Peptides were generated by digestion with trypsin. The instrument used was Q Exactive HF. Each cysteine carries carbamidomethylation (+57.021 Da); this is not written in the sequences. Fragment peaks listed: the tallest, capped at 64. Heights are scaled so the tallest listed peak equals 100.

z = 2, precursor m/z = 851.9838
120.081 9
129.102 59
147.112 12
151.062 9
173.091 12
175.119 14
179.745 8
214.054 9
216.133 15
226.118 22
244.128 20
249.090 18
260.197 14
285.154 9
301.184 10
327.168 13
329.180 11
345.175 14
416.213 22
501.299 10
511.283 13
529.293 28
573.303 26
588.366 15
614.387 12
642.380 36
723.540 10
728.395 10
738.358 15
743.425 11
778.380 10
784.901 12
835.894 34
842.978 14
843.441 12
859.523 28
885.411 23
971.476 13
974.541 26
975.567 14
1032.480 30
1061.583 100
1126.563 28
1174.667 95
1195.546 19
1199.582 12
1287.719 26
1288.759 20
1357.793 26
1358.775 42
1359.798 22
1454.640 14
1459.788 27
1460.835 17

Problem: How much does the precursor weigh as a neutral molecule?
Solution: With 1.00728 as the proton mass, (m/z − 1.00728) × 2 = 1701.953 Da.

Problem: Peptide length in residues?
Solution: It contains 17 residues.

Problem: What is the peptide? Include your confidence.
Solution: DKTALLSDGTLAGSILK
P(correct): 99%
Also possible: none in contention

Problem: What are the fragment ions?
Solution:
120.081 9 none
129.102 59 y1-H2O
147.112 12 y1
151.062 9 none
173.091 12 TA internal
175.119 14 none
179.745 8 none
214.054 9 none
216.133 15 a2
226.118 22 b2-H2O
244.128 20 b2
249.090 18 none
260.197 14 y2
285.154 9 none
301.184 10 KTA internal
327.168 13 b3-H2O
329.180 11 LAGS internal
345.175 14 b3
416.213 22 b4
501.299 10 a5
511.283 13 b5-H2O
529.293 28 b5
573.303 26 none
588.366 15 y6
614.387 12 a6
642.380 36 b6
723.540 10 none
728.395 10 none
738.358 15 none
743.425 11 none
778.380 10 none
784.901 12 none
835.894 34 none
842.978 14 precursor-H2O++
843.441 12 none
859.523 28 y9
885.411 23 none
971.476 13 none
974.541 26 y10
975.567 14 none
1032.480 30 none
1061.583 100 y11
1126.563 28 none
1174.667 95 y12
1195.546 19 none
1199.582 12 none
1287.719 26 none
1288.759 20 none
1357.793 26 none
1358.775 42 y14
1359.798 22 none
1454.640 14 none
1459.788 27 none
1460.835 17 none

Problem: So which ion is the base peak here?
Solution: It is y11 at m/z 1061.583: the last 11 residues (SDGTLAGSILK), charge 1+.